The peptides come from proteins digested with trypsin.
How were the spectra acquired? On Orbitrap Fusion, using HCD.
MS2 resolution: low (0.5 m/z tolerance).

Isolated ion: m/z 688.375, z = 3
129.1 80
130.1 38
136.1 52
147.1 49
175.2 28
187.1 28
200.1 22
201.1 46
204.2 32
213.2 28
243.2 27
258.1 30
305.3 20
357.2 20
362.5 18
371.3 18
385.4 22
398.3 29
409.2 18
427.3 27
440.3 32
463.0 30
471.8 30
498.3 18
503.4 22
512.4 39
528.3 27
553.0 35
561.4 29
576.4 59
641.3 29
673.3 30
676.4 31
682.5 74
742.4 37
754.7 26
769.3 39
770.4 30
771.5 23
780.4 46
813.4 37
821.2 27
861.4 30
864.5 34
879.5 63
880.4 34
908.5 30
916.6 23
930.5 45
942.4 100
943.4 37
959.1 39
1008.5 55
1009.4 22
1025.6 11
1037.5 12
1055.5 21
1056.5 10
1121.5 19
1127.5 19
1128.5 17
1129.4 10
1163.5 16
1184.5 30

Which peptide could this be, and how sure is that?
RIEEITAEIEVGRVYTGK (0.99)

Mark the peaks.
a1 or y1-18 129.1
immonium Y 136.1
y1 147.1
y2-17 187.1
b3(2+) 200.1
y2 204.2
y3 305.3
a3 371.3
y8(2+) 440.3
b8(2+) 471.8
b4 or b9(2+) 528.3
y10(2+) 561.4
b5 641.3
p-18(3+) 682.5
b6 742.4
y7 780.4
b7 813.4
y8 879.5
y8 iso1 880.4
b16(2+) 930.5
b8 942.4
b8 iso1 943.4
b17(2+) 959.1
y9 1008.5
y9 iso1 1009.4
b9-18 1037.5
b9 1055.5
b9 iso1 1056.5
y10 1121.5
b10 1184.5

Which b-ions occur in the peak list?
b3, b5, b6, b7, b8, b9, b10, b16 and b17.

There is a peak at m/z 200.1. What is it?
That's b3(2+) at m/z 200.1, in other words the first 3 residues (RIE), charge 2+.

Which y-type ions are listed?
y1, y2, y3, y7, y8, y9 and y10.